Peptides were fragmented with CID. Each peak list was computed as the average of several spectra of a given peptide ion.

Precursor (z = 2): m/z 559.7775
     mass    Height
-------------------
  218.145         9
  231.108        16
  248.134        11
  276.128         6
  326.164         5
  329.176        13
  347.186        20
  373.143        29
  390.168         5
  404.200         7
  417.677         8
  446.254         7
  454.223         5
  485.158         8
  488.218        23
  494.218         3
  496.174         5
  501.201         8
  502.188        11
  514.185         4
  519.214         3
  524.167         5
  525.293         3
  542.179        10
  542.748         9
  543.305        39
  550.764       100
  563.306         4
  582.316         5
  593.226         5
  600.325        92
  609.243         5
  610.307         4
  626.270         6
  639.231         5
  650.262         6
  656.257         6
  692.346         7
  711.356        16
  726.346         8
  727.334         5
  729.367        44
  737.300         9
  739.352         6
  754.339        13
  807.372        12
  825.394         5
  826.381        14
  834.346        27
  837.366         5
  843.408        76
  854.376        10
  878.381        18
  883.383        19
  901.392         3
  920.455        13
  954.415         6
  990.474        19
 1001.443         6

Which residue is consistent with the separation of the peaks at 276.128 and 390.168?
The spacing of 114.040 matches asparagine (N), whose residue mass is 114.043.

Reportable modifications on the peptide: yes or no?
No, none to report.

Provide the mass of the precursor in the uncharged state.
1117.540 Da. Working: subtract the proton mass 1.00728 from the m/z, then multiply by 2.

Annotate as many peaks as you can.
218.15 -> y2 +AK; 347.19 -> y3 +E; 446.25 -> y4 +V; 543.31 -> y5 +P; 600.33 -> y6 +G; 729.37 -> y7 +E; 843.41 -> y8 +N; 990.47 -> y9 +F; 276.13 -> b2 +QF; 390.17 -> b3 +N; 519.21 -> b4 +E; 901.39 -> b8; 329.18 -> y3-H2O; 525.29 -> y5-H2O; 582.32 -> y6-H2O; 711.36 -> y7-H2O; 825.39 -> y8-H2O; 826.38 -> y8-NH3; 373.14 -> b3-NH3; 501.20 -> b4-H2O; 502.19 -> b4-NH3; 656.26 -> b6-NH3; 754.34 -> b7-H2O; 883.38 -> b8-H2O; 954.42 -> b9-H2O; 248.13 -> a2; 550.76 -> precursor-H2O 2+; 326.16 -> int(PVE)

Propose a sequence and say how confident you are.
QFNEGPVEAK (99%)

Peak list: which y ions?
y2, y3, y4, y5, y6, y7, y8 and y9.